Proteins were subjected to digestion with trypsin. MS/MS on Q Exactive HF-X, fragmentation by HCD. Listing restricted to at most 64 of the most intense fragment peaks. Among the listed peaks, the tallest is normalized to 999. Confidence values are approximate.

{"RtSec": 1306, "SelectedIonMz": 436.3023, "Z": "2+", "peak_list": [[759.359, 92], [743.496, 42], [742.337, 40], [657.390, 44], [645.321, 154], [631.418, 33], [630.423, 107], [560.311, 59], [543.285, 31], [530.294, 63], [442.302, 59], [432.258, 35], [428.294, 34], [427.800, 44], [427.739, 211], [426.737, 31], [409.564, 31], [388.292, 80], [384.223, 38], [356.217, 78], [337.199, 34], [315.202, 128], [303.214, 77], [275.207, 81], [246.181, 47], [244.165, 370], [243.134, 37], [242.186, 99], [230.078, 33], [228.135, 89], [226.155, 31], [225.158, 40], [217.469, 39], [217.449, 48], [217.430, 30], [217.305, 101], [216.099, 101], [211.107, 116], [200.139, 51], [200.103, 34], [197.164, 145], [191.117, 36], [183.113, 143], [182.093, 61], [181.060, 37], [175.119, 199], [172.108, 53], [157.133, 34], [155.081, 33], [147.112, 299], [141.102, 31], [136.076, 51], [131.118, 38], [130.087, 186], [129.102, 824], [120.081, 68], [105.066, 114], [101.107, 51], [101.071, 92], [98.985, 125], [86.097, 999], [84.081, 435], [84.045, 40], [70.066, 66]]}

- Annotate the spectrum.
  147.112: y1; 275.207: y2; 388.292: y3; 630.423: y5; 743.496: y6; 242.186: b2; 129.102: y1-H2O; 130.087: y1-NH3; 225.158: b2-NH3; 101.107: a1; 356.217: internal-IIE; 84.045: immonium E-H2O; 84.081: immonium K-NH3; 86.097: immonium L/I

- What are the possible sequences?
  KIIELKK (probable) / KLLASLVK (outside chance)
Probable second peptide in the scan: LNDSQAPK, 2+, precursor 436.73. Ions: 228.135: b2; 244.165: y2; 315.202: y3; 530.294: y5; 645.321: y6; 759.359: y7